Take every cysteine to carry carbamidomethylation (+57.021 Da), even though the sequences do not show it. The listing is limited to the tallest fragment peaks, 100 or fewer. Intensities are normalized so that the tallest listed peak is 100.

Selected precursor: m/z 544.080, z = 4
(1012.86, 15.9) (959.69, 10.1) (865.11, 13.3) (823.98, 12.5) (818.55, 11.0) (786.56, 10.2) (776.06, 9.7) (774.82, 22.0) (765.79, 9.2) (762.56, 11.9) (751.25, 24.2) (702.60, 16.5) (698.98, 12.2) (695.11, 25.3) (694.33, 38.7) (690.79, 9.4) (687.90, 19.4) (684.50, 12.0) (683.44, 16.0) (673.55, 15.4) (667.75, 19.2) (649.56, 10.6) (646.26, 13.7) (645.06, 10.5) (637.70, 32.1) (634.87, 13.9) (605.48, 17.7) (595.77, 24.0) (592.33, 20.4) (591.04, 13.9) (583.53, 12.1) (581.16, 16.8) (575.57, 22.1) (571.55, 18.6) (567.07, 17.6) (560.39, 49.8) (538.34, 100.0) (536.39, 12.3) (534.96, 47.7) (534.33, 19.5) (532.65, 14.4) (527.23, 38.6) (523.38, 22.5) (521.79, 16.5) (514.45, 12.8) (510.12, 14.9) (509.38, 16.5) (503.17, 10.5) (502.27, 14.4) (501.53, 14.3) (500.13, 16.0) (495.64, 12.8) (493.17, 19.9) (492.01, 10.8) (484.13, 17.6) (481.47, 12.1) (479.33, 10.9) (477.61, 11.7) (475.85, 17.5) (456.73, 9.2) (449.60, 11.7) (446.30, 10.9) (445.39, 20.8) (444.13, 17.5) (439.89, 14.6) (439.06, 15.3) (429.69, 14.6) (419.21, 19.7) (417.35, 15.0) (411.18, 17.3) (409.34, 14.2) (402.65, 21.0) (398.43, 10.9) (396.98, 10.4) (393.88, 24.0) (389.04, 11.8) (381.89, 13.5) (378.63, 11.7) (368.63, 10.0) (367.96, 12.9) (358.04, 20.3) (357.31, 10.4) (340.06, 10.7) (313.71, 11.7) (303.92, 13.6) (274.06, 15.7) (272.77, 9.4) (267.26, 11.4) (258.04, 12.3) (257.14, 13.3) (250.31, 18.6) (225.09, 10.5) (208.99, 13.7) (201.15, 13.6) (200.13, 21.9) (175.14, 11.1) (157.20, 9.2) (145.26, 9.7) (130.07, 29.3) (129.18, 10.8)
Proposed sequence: KVGLEVGLVEHLLLIDGLQK - almost certain, 99%
Elemental formula: C100H173N25O28; Calculated mass: 2172.2882 Da; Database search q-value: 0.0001; Measured neutral mass: 2172.291 Da; Residues the ladder does not order: K1-L4, V6-G7, L8-E10, G17-K20
Assigned peaks:
267.26  b3-H2O
398.43  b4
445.39  y4
509.38  b5-H2O
527.23  b5
560.39  y5
575.57  y10^2
637.70  b12^2
673.55  y6
683.44  b7
694.33  b13^2
751.25  b14^2
786.56  y7
865.11  b16^2
1012.86  y9

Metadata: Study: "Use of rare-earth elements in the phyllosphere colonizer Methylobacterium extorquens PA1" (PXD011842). Sampled organism(s): Methylorubrum extorquens PA1. The peptides result from digestion with trypsin. Setup: Orbitrap Fusion, HCD. MS2 resolution: low (0.5 m/z tolerance).